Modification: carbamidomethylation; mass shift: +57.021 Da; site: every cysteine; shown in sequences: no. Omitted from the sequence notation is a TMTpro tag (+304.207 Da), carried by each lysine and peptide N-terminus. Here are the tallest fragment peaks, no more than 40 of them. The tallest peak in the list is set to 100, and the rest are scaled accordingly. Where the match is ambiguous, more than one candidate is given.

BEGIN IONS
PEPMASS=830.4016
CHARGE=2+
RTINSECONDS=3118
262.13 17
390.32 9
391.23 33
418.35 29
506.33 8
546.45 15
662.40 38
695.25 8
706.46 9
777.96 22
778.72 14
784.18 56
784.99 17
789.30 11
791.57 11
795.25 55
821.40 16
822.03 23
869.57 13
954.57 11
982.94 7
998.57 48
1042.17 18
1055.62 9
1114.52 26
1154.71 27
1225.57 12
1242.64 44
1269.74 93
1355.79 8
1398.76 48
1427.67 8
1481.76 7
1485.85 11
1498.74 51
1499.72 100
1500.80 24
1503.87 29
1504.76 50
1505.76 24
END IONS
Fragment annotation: 262.13 [y2], 391.23 [y3], 506.33 [y4], 662.40 [y6], 791.57 [y7], 954.57 [y8], 1114.52 [y9], 1242.64 [y10], 418.35 [b1], 546.45 [b2], 706.46 [b3], 869.57 [b4], 998.57 [b5], 1055.62 [b6], 1154.71 [b7], 1269.74 [b8], 1398.76 [b9], 1485.85 [b10], 1225.57 [y10-NH3], 390.32 [a1], 821.40 [precursor-H2O++]
Peptide: LQCYEGVDESR
Reliability: 0.99
Theoretical neutral mass: 1658.7895 Da | Error: -0.5 ppm | Share of listed intensity explained: 50% | Order taken from the database: none

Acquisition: Organism: Streptomyces venezuelae. The sample: strain: NRRL B-65442; material: mycelium from agar colonies; time: 5 days; mixed channels: wild type and mtrA deletion, each on MYM agar and R2YE agar; genome: NZ_CP018074.1. The protein sample was treated with trypsin for digestion. Acquisition: CID on Orbitrap Eclipse. The fragment scans are low resolution (about ±0.5 m/z).